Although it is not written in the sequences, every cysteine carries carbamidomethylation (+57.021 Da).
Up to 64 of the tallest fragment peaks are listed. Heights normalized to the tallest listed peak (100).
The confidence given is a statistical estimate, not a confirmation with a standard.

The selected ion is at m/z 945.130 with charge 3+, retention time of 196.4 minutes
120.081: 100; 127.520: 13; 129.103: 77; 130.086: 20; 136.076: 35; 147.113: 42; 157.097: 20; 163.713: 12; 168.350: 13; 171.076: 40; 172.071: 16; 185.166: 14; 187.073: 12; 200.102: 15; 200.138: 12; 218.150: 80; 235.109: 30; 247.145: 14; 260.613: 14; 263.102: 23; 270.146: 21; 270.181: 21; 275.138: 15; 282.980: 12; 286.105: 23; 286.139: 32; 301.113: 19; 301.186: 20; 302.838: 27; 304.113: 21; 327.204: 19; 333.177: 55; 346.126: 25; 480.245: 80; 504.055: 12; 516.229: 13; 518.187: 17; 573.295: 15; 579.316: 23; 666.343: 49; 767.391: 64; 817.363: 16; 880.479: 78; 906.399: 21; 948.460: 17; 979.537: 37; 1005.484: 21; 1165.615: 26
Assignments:
147.113,y1 +K
218.150,y2 +A
333.177,y3 +D
480.245,y4 +F
579.316,y5 +V
666.343,y6 +S
767.391,y7 +T
880.479,y8 +L
979.537,y9 +V
1165.615,y11 +GE
157.097,b2 +GV
270.181,b3 +L
327.204,b4 +G
1005.484,b10
130.086,y1-NH3
200.138,y2-H2O
573.295,b6-H2O
817.363,b8-H2O
129.103,a2
172.071,int NG
187.073,int DA
235.109,int DF-CO
247.145,int VF
263.102,int DF
286.105,int STD-H2O
286.139,int DAV
301.113,int NGE
304.113,int STD
346.126,int TED
120.081,F immonium
136.076,Y immonium
Proposed peptide: GVLGYTEDAVVSTDFNGEVLTSVFDAK
Confidence: high, 99%
PTMs: none
Elemental formula: C126H193N29O45
Calculated mass: 2832.3705 Da
Share of listed intensity explained: 79%
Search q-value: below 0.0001
From protein: Glyceraldehyde-3-phosphate dehydrogenase (gapA, B4EXT7)
Protein positions: 270-296
Taxon: Proteus mirabilis

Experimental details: Organisms in this study: Candida albicans and Proteus mirabilis HI4320. Recorded for this sample: strain: HI4320; medium: KBM cell culture medium; treatment: none (unconditioned medium); time: 5 h. The proteins had been digested by trypsin. Spectrometer: Q Exactive HF.